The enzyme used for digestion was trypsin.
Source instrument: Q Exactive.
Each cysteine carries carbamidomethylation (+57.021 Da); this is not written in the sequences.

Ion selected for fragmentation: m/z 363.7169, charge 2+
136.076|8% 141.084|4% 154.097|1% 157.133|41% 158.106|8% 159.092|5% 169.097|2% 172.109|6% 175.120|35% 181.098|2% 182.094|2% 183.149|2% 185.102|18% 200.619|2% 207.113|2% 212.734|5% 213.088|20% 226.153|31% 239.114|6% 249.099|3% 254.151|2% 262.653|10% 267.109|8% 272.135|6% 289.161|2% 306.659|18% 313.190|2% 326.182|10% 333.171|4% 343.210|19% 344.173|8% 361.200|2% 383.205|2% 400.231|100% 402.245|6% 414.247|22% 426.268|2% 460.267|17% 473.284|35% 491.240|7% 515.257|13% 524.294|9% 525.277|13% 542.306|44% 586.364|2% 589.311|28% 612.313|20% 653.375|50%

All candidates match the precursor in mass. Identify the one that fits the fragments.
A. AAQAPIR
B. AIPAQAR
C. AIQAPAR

Selected: C, AIQAPAR. In terms of matched b and y ions, the counts are 1 for A, 2 for B and 5 for C.

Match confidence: very likely
Interpreted peaks: 157.13 is a(2), 175.12 is y(1), 313.19 is b(3), 326.18 is y(3)-NH3, 343.21 is y(3), 414.25 is y(4), 525.28 is y(5)-NH3, 542.31 is y(5)